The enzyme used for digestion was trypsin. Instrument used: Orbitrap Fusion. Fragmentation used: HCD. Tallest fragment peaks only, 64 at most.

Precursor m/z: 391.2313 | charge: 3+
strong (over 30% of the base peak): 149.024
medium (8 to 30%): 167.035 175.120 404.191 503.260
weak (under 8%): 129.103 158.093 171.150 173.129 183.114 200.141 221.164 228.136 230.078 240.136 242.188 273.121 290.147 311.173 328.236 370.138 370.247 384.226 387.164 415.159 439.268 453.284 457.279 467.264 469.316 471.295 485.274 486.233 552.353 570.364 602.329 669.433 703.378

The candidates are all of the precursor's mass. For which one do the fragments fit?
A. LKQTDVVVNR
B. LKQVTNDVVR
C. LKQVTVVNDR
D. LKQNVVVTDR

LKQVTVVNDR, choice C. For the b and y ions, the match counts are 4 for A, 7 for B, 11 for C and 4 for D.

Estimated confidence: 0.99
Fragment assignments: y1-NH3 = 158.093 | y1 = 175.120 | b2 = 242.188 | y2-NH3 = 273.121 | y2 = 290.147 | b3 = 370.247 | y3-NH3 = 387.164 | y3 = 404.191 | internal KQVT = 457.279 | b4 = 469.316 | y4-NH3 = 486.233 | y4 = 503.260 | b5-H2O = 552.353 | b5 = 570.364 | y5 = 602.329 | b6 = 669.433 | y6 = 703.378